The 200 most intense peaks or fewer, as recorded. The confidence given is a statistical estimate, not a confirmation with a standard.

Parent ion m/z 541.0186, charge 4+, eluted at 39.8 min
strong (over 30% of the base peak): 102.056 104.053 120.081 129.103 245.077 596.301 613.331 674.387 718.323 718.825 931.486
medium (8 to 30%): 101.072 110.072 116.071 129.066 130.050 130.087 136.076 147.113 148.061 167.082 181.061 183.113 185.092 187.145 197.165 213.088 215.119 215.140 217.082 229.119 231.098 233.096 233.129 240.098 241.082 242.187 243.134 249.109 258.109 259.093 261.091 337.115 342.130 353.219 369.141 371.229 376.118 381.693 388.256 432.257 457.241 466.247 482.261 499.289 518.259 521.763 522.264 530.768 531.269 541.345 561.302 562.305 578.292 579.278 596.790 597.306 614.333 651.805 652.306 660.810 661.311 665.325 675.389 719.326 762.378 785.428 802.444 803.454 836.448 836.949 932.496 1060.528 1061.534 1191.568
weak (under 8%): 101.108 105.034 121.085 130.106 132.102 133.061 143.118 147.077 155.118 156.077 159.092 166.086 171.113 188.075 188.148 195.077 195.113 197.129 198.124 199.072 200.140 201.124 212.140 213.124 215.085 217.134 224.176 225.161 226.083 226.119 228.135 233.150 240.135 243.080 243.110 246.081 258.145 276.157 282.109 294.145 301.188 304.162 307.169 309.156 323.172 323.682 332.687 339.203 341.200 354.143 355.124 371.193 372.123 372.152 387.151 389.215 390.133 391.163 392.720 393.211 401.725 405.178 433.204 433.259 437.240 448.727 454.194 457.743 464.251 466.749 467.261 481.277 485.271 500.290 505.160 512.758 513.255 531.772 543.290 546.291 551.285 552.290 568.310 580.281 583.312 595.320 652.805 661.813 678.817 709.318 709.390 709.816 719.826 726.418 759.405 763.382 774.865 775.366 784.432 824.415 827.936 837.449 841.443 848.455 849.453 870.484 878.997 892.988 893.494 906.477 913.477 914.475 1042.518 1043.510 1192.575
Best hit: KLEQNLDEMEEQLEREK
Assignment confidence: 99%
Mods: none
Intensity explained: 66%
Cleavages seen: 15 of 16
Fragment assignments:
101.072,immonium Q
101.108,a1
102.056,immonium E
104.053,immonium M
129.103,y1-H2O
130.087,y1-NH3
130.106,y1-H2O M+1
147.113,y1
200.140,NL-CO internal
201.124,LD-CO internal
215.140,LE-CO internal
217.082,DE-CO internal
224.176,b2-H2O
225.161,b2-NH3
228.135,NL internal
229.119,LD internal
231.098,EE-CO internal
233.096,EM-CO internal
240.098,EQ-H2O internal
241.082,EE-H2O internal
242.187,b2
243.080,EM-H2O internal
243.110,QN internal
243.134,LE internal
245.077,DE internal
246.081,DE internal M+1
258.109,EQ internal
258.145,y2-H2O
259.093,EE internal
261.091,EM internal
276.157,y2
307.169,b5++
353.219,b3-H2O
354.143,EQN-H2O internal
369.141,EEQ-H2O internal
371.193,LEQ internal
371.229,b3
372.123,EME-H2O internal
372.152,EQN internal
376.118,DEM internal
387.151,EEQ internal
390.133,EME internal
392.720,y6-H2O++
393.211,y6-NH3++
401.725,y6++
432.257,y3
433.259,y3 M+1
457.241,y7-H2O++
457.743,y7-H2O++ M+1
466.247,y7++
466.749,y7++ M+1
481.277,b4-H2O
482.261,b4-NH3
499.289,b4
500.290,b4 M+1
505.160,DEME internal
521.763,y8-H2O++
522.264,y8-H2O++ M+1
530.768,y8++
531.269,y8++ M+1
531.772,y8++ M+2
543.290,y4-H2O
561.302,y4
562.305,y4 M+1
595.320,b5-H2O
596.301,b5-NH3
597.306,b5-NH3 M+1
613.331,b5
614.333,b5 M+1
651.805,y10-H2O++
652.306,y10-H2O++ M+1
652.805,y10-H2O++ M+2
660.810,y10++
661.311,y10++ M+1
661.813,y10++ M+2
674.387,y5
675.389,y5 M+1
709.318,y11-H2O++
709.390,b6-NH3
709.816,y11-H2O++ M+1
718.323,y11++
718.825,y11++ M+1
719.326,y11++ M+2
719.826,y11++ M+3
726.418,b6
774.865,y12++
775.366,y12++ M+1
784.432,y6-H2O
802.444,y6
803.454,y6 M+1
824.415,b7-NH3
841.443,b7
913.477,y7-H2O
914.475,y7-H2O M+1
931.486,y7
932.496,y7 M+1
1042.518,y8-H2O
1060.528,y8
1061.534,y8 M+1
1191.568,y9
1192.575,y9 M+1

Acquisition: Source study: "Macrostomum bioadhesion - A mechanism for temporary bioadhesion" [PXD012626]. Biological source: Macrostomum lignano. Conditions of this sample: strain: DV1; material: tail tissue; extract: deglycosylated. Digestion enzyme: Lys-N. Fragmentation by HCD; spectra measured on Q Exactive.